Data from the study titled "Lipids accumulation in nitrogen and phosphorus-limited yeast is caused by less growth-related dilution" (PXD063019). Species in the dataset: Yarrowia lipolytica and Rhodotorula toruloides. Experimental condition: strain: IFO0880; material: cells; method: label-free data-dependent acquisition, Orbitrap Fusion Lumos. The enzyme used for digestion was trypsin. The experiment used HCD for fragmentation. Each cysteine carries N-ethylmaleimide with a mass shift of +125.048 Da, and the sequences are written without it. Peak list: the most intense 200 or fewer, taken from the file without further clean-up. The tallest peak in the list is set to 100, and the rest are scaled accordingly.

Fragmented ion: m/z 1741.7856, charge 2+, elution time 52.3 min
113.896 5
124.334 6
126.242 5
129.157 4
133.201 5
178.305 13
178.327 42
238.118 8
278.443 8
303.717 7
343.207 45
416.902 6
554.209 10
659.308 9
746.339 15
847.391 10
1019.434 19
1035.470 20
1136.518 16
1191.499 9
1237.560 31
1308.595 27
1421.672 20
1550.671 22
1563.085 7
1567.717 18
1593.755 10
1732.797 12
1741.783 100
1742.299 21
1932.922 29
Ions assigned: 343.21 is y3 | 659.31 is y6 | 746.34 is y7 | 847.39 is y8 | 1019.43 is b9 | 1035.47 is y10 | 1136.52 is y11 | 1191.50 is b11 | 1237.56 is y12 | 1308.60 is y13 | 1421.67 is y14 | 1550.67 is b14 | 1567.72 is y31^2 | 1593.76 is y16 | 1732.80 is precursor-H2O^2 | 1741.78 is precursor^2 | 1742.30 is precursor^2+i | 1932.92 is y20
Peptide candidates:
#1 YGQPEDETVTATEEPGNATALATTSTTSSNDPAR (90%)
Modified residues: none
Mass error: -1.1 ppm
Matched intensity: 77%
Bond coverage: 14 of 33
Neutral mass: 3481.557 Da